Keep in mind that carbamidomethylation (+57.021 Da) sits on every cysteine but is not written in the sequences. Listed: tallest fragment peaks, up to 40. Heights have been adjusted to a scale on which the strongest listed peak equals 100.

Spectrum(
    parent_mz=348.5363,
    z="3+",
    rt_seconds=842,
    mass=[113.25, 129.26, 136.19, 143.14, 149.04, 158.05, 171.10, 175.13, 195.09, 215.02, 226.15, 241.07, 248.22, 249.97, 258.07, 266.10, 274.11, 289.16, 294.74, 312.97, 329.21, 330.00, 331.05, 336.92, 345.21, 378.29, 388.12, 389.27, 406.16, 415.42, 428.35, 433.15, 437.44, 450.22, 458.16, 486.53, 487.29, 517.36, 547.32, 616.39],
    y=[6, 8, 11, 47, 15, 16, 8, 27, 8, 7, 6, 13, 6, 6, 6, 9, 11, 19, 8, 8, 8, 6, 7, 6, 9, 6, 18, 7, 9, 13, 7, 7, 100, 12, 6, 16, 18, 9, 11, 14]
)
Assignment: AVTRVEVGGR
Assignment confidence: 99%
Modified residues: none
Chemical formula: C43H78N16O14
Theoretical neutral mass: 1042.5883 Da
Error: -1.2 ppm
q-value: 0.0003
Source protein: Pyruvate kinase (pyk, A0A1S1P7P5)
Taxon: Methylorubrum extorquens
Peak identities: y1 +R 175.13 | y3 +GG 289.16 | y4 +V 388.12 | y5 +E 517.36 | y6 +V 616.39 | y8²⁺ +TR 437.44 | b2 +AV 171.10 | y1-NH3 158.05 | a2 143.14

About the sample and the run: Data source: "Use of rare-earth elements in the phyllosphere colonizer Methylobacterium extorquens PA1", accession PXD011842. Sample organism: Methylorubrum extorquens PA1. Sample conditions: strain: PA1; material: bacterial cells. Proteins were digested with trypsin. Instrument: Orbitrap Fusion, HCD. MS2 resolution: low (0.5 m/z tolerance).